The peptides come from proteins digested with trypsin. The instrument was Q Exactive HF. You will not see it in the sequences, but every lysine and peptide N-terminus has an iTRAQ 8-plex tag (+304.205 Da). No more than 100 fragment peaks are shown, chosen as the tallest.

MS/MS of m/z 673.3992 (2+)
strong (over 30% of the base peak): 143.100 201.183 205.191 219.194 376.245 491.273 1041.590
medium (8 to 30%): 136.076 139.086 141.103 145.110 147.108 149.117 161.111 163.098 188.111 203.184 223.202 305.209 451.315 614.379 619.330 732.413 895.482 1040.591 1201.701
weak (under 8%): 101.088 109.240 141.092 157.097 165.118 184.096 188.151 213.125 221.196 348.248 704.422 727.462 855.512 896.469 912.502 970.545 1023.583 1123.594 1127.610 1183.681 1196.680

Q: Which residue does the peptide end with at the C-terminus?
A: Lysine, i.e. K.

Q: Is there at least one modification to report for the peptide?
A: Nope.

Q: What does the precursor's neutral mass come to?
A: Applying (m/z − 1.00728) × 2 yields 1344.784 Da.

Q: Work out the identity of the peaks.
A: immonium Y (136.076), whole tag (305.209), y1 (451.315), b2 (491.273), y2 (614.379), b4 (619.330), a5 (704.422), y3 (727.462), b5 (732.413), y5 (855.512), b6 (895.482)

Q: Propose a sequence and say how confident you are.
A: GEAGLYK [0.90]

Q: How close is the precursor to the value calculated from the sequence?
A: Taking 673.4004 as the calculated m/z, the error equals -1.8 ppm.

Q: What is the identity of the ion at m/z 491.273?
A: At m/z 491.273: b2, corresponding to the first 2 residues (GE), charge 1+.

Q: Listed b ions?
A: b2, b4, b5 and b6.